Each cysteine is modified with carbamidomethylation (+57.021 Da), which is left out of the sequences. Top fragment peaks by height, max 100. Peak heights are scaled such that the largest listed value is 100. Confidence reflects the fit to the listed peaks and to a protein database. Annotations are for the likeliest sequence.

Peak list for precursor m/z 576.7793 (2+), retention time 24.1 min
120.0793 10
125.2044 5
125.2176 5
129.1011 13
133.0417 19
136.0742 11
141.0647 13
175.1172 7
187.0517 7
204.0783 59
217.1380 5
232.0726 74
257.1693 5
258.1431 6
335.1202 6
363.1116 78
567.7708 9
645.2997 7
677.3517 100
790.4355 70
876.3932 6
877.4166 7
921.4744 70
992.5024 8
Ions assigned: 133.0417 (a1+), 175.1172 (y1+), 204.0783 (a2+), 232.0726 (b2+), 258.1431 (internal-SGL), 335.1202 (a3+), 363.1116 (b3+), 567.7708 (prec-H2O++), 677.3517 (y7+), 790.4355 (y8+), 921.4744 (y9+), 992.5024 (y10+)
Best candidate: CAMITGSSGLR (0.99)
Molecular formula: C45H81N15O16S2 | Theoretical neutral mass: 1151.5427 Da | Intensity explained: 85% | Bonds covered: 5 of 10 | Observed mass: 1151.544 Da

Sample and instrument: The peptides result from digestion with trypsin. Fragmentation was carried out by HCD, with Orbitrap Exploris 480 as the instrument.